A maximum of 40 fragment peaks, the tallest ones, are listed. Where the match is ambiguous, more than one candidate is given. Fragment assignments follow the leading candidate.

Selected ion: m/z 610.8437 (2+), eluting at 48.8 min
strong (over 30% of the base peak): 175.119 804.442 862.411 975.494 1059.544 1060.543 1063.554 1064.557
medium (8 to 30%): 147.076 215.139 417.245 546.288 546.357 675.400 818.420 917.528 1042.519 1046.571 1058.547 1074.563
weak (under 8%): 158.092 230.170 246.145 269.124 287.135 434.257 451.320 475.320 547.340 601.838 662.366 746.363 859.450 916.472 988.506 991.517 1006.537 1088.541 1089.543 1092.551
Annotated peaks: 175.119 (y1 +R); 417.245 (y3 +LE); 546.288 (y4 +E); 546.357 (b2 +[TMTpro]-LQ); 675.400 (b3 +E); 804.442 (b4 +E); 917.528 (b5 +L); 1046.571 (b6 +E); 158.092 (y1-NH3); 287.135 (y2-NH3); 601.838 (parent-H2O^2)
Candidate sequences:
- [TMTpro]-LQEELER: low
- [TMTpro]-GLAEELER: very low
- [TMTpro]-QLEELER: very low
Another sequence also explains some of the peaks.
Neutral mass: 1219.673 Da

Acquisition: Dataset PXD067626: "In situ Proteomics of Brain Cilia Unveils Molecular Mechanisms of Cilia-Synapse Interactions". Origin (species): Mus musculus. Proteins were proteolysed with trypsin. MS2 fragmentation method: HCD.